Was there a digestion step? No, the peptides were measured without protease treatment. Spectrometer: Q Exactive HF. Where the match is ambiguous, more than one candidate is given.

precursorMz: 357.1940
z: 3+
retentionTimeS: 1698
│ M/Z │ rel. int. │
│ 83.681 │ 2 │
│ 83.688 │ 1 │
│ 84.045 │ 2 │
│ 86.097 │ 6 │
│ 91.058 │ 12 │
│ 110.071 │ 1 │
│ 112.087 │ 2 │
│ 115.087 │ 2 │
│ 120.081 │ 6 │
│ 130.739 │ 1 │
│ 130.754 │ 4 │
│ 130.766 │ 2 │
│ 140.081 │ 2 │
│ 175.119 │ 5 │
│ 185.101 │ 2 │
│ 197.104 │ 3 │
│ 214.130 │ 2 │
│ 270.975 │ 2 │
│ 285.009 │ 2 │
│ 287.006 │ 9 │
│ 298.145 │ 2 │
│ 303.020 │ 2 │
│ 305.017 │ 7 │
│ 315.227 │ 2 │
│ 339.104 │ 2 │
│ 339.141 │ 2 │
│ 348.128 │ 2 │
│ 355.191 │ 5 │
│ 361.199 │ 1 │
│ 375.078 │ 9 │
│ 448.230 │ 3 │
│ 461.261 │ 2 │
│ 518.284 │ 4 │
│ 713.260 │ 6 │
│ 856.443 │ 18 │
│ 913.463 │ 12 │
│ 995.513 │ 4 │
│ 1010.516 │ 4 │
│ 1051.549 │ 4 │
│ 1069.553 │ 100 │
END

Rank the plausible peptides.
GRFSSGFRR
P(correct): 0.99

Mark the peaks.
  112.09 Imm-R-NH3
  120.08 Imm-F
  175.12 y1
  197.10 b2-NH3
  214.13 b2
  355.19 y6(2+)
  361.20 b3
  448.23 b4
  461.26 y3-NH3
  518.28 y4-NH3
  856.44 y7
  995.51 y8-NH3

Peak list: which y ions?
y1, y6 and y7.

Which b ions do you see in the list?
b2, b3 and b4.